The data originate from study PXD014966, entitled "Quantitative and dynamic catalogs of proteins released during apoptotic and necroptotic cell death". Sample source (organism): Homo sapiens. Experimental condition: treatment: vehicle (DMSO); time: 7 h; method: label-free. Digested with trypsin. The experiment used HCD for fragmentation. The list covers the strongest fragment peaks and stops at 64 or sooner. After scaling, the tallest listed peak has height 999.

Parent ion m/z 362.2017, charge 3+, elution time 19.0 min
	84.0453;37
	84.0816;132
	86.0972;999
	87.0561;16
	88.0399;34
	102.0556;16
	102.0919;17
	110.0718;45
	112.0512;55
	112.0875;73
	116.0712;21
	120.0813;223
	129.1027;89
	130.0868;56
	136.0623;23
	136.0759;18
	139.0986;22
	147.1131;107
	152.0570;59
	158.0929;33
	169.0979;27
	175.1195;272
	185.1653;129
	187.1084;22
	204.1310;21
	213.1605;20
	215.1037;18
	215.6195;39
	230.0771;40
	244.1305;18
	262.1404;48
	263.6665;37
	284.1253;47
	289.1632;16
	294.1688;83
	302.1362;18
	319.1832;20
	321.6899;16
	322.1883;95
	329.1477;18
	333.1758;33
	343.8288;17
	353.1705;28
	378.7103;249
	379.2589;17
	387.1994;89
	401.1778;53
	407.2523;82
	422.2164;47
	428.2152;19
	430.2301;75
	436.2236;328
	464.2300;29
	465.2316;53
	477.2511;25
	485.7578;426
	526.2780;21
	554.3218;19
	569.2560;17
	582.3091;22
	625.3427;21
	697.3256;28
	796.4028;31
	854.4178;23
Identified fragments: imm. K-NH3 84.0816, imm. L/I 86.0972, imm. D 88.0399, imm. H 110.0718, imm. R-NH3 112.0875, imm. F 120.0813, y1-H2O 129.1027, y1-NH3 130.0868, y1 147.1131, b3^2 204.1310, y4^2 215.6195, y2-H2O 244.1305, y2 262.1404, int. PAD 284.1253, b2 294.1688, b5-H2O^2 319.1832, y3 333.1758, a3 379.2589, b3 407.2523, y4 430.2301, b4 554.3218
Match: RHLFTPADK
Probability correct: 0.99
Lower-ranked matches: none close
Modified residues: none; Formula: C49H77N15O13; Theoretical neutral mass: 1083.5825 Da; Precursor error: +0.7 ppm; Source protein: Exosome complex exonuclease RRP44 (DIS3, Q9Y2L1); Protein positions: 370-378; Organism: Homo sapiens; Precursor neutral mass: 1083.583 Da